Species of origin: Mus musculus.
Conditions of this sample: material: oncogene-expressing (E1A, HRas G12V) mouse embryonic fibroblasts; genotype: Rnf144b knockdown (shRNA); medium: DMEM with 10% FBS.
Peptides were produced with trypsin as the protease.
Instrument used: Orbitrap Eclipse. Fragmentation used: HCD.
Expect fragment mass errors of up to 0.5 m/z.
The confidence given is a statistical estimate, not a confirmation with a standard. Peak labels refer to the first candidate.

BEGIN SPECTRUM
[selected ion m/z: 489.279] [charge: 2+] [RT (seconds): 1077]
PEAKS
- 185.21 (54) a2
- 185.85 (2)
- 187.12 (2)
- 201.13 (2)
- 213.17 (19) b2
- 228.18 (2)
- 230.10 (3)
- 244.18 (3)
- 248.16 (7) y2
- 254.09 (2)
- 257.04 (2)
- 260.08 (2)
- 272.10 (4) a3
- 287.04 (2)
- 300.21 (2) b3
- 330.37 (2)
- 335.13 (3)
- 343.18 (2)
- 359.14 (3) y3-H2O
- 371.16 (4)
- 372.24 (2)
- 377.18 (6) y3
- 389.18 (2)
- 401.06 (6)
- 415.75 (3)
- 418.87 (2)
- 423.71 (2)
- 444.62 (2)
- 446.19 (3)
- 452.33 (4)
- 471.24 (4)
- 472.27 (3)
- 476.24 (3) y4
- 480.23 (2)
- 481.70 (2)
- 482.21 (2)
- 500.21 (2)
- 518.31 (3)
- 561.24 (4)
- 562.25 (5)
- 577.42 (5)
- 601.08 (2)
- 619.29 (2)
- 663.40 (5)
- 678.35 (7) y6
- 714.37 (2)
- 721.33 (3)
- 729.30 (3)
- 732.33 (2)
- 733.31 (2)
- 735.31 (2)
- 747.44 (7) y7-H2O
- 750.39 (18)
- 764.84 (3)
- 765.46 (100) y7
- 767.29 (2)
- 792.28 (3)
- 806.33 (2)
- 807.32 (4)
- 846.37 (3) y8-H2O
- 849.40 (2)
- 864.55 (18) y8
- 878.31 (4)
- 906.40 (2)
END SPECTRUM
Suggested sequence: IVSTTVETK
Assignment confidence: almost certain
Modified residues: none | Backbone bonds with an ion: 6 of 8 | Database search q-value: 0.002 | Protein match: Rab GDP dissociation inhibitor beta (Gdi2, Q61598) | Protein positions: 352-360 | Precursor neutral mass: 976.543 Da | Peptide ends: one end was not made by the enzyme | Order not fixed by the main ion series: T8-K9